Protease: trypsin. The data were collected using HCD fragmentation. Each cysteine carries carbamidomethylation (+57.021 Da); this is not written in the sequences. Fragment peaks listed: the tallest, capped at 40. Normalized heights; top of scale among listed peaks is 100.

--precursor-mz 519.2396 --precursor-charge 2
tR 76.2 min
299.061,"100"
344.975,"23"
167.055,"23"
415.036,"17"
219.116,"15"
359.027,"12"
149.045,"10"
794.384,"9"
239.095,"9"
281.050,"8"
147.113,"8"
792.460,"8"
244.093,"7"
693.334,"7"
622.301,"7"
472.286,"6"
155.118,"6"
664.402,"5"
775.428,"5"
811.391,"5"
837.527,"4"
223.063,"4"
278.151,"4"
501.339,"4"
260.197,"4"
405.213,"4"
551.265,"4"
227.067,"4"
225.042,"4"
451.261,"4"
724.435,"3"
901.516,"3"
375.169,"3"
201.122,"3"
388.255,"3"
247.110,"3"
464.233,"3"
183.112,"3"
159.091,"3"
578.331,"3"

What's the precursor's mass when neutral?
Mass (neutral) 1036.465 Da, computed as (m/z − 1.00728) × 2.

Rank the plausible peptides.
* DQTAASWMK | 0.99

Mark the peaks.
147.113 [y1+]; 159.091 [Imm-W]; 227.067 [b2-NH3+]; 244.093 [b2+]; 278.151 [y2+]; 464.233 [y3+]; 551.265 [y4+]; 622.301 [y5+]; 693.334 [y6+]; 794.384 [y7+]
Probably co-isolated: M[+15.9949]VQYLQIK/2 at m/z 519.79, with 247.110 [b2+]; 260.197 [y2+]; 375.169 [b3+]; 388.255 [y3+]; 501.339 [y4+]; 664.402 [y5+]; 792.460 [y6+]